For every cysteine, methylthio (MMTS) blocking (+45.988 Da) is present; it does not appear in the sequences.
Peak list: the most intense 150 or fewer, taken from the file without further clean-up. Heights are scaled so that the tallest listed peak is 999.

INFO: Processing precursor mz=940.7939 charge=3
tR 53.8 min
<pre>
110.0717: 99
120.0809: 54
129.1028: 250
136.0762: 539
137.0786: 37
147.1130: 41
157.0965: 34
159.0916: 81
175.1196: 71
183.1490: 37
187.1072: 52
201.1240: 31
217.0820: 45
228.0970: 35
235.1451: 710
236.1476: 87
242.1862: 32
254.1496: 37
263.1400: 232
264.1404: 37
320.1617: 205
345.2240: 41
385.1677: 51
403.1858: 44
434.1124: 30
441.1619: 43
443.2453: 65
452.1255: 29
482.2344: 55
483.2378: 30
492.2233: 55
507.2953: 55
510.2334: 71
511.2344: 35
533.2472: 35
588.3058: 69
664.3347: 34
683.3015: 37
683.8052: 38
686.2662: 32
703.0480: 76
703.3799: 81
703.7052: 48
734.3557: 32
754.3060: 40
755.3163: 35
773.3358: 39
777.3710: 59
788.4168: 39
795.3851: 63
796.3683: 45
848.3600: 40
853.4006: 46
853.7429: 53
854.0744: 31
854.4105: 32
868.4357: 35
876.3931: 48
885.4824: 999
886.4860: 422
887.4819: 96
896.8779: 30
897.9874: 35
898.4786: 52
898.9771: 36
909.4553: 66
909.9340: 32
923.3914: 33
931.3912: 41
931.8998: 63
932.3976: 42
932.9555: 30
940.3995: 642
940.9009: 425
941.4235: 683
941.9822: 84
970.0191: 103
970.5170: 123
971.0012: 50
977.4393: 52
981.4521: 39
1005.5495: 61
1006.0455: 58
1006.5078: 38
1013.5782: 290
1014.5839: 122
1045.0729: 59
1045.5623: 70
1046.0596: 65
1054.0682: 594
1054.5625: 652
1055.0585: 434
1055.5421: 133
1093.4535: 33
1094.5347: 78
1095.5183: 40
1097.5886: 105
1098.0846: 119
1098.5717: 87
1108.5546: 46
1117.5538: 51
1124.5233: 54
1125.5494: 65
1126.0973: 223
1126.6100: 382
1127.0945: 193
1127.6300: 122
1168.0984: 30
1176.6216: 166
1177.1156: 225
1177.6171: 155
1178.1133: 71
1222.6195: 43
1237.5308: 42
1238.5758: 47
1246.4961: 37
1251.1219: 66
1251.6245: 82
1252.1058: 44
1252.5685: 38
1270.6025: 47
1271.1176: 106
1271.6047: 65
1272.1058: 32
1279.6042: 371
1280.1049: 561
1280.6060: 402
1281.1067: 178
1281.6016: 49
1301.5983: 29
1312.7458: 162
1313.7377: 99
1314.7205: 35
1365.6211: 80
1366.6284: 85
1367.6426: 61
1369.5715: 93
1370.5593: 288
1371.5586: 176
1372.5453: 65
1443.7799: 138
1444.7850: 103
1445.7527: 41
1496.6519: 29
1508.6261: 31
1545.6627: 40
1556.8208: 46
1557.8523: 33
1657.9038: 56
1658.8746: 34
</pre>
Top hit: YVGCTGSPAGSHTIMWLKPTVNEVAR (prob. 99%)
Theoretical neutral mass: 2819.3557 Da; Share of listed intensity explained: 60%; Source protein: Cytochrome c oxidase subunit 4, mitochondrial (COX4, P04037); Position in protein: 108-133; Species: Saccharomyces cerevisiae; Precursor neutral mass: 2819.360 Da; Residues whose order the peaks leave open: Y1-V2, G10-S11, T13-I14, W16-L17, T20-V21, N22-E23, V24-A25
Assignments: immonium H = 110.0717, int(VG-CO) = 129.1028, immonium Y = 136.0762, immonium Y 13C = 137.0786, int(VG) = 157.0965, immonium W = 159.0916, y1 = 175.1196, int(TV) = 201.1240, a2 = 235.1451, a2 13C = 236.1476, int(LK) = 242.1862, b2 = 263.1400, b2 13C = 264.1404, b3 = 320.1617, y3 = 345.2240, y8^2 = 443.2453, int(HTIM) = 483.2378, y9^2 = 507.2953, y5 = 588.3058, y7 = 788.4168, y8-NH3 = 868.4357, y8 = 885.4824, y8 13C = 886.4860, y8 13C2 = 887.4819, y15^2 = 897.9874, y17^2 = 970.0191, y17^2 13C = 970.5170, y18^2 = 1005.5495, y18^2 13C = 1006.0455, y9 = 1013.5782, y9 13C = 1014.5839, y19-H2O^2 = 1045.0729, y19^2 = 1054.0682, y19^2 13C = 1054.5625, y19^2 13C2 = 1055.0585, y20^2 = 1097.5886, y20^2 13C = 1098.0846, y21-NH3^2 = 1117.5538, y21^2 = 1126.0973, y22-NH3^2 = 1168.0984, y22^2 = 1176.6216, y22^2 13C = 1177.1156, y22^2 13C2 = 1177.6171, y22^2 13C3 = 1178.1133, b23^2 = 1238.5758, b13-H2O = 1246.4961, y23^2 = 1251.1219, y23^2 13C = 1251.6245, y24-H2O^2 = 1270.6025, y24-NH3^2 = 1271.1176, y24^2 = 1279.6042, y24^2 13C = 1280.1049, y24^2 13C2 = 1280.6060, y24^2 13C3 = 1281.1067, y11 = 1312.7458, y12 = 1443.7799, y12 13C = 1444.7850, b15 = 1508.6261, y14 = 1657.9038

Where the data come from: The sample was taken from Saccharomyces cerevisiae. Sample details: material: mitochondria; method: Orbitrap Exploris 480, DDA positive mode. The protease here was trypsin.